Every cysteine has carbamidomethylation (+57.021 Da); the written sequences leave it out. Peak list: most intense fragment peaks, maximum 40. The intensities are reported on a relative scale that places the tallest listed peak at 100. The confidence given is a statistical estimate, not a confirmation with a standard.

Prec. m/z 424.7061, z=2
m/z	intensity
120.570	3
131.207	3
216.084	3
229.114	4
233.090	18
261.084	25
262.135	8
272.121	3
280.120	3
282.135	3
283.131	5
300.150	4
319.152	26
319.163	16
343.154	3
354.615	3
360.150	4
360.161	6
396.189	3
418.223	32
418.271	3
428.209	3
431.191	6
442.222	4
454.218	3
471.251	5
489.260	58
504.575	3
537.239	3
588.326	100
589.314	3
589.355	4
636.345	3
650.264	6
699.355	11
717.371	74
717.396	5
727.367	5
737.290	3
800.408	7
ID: MEVAVGDK
Match confidence: 0.99
Mods: none
Error: -15.7 ppm
Bonds covered: 6 of 7
Stretches of unproven order: D7-K8
Peaks accounted for: 229.114 int EV, 233.090 a2, 261.084 b2, 262.135 y2, 272.121 int VGD, 300.150 int EVA, 319.163 y3, 343.154 int AVGD, 360.161 b3, 418.223 y4, 431.191 b4, 471.251 y5-H2O, 489.260 y5, 588.326 y6, 699.355 y7-H2O, 717.371 y7

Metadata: Digested with trypsin.